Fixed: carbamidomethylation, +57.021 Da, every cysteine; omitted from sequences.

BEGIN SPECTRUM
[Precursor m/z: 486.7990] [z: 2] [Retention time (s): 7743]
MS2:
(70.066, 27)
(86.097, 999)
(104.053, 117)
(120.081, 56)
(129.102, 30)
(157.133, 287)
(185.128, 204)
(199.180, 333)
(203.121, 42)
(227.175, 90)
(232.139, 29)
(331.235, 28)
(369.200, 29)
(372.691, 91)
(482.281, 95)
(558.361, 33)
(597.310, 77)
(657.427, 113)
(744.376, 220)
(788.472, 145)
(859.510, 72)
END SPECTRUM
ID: LAMVQVLAK
Certainty: confident, 99%
Chemical formula: C44H81N11O11S | Calculated monoisotopic mass: 971.5838 Da | Precursor mass error: -0.3 ppm | Matched intensity: 65% | Backbone bonds with an ion: 5 of 8 | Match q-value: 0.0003 | Protein match: Farnesyl diphosphate synthase (ispA, Q88QG6) | Neutral mass: 971.583 Da
Peak labels:
86.097  L/I immonium
104.053  M immonium
129.102  y1-18
157.133  a2
185.128  b2
331.235  y3
558.361  y5
657.427  y6
788.472  y7
859.510  y8
Probably mixed in: LLFDLHGR (2+, m/z 485.78): b2 227.175, y2 232.139, y3 369.200, y4 482.281, y5 597.310, y6 744.376

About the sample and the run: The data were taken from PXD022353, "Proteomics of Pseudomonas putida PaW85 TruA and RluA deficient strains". The specimen is from Pseudomonas putida KT2440. The sample: strain: PaW85 (KT2440 isogenic); material: whole cells; genotype: rluA deletion; medium: M9 glucose + casamino acids; time: mid-log phase. The proteins underwent trypsin digestion. The mass spectrometer used for acquisition was LTQ Orbitrap XL.